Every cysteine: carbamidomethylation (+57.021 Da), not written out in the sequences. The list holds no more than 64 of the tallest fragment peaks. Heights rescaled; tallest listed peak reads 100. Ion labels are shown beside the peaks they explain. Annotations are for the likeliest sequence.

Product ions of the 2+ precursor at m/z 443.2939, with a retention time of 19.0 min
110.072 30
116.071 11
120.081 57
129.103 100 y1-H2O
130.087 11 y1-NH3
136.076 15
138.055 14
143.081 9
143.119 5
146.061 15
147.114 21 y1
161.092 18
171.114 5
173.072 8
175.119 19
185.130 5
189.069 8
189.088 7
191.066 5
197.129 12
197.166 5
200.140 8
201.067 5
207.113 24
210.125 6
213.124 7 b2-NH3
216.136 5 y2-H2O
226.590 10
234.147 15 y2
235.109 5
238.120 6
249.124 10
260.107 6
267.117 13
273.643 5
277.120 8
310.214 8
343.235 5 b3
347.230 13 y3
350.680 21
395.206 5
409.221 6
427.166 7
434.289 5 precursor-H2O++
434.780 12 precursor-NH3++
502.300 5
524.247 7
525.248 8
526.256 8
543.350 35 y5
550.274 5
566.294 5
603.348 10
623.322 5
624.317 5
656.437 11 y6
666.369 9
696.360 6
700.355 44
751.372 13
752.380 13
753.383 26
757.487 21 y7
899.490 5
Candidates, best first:
  KTLPVLSK: 50%
  KTIPVLSK: 50%
The I/L forms fit the peaks equally well.

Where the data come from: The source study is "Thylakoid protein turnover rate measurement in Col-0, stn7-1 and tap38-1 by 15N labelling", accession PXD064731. The sample under study is from Arabidopsis thaliana. The protease here was trypsin. The mass spectrometer used was Orbitrap Exploris 240, with HCD as the fragmentation method.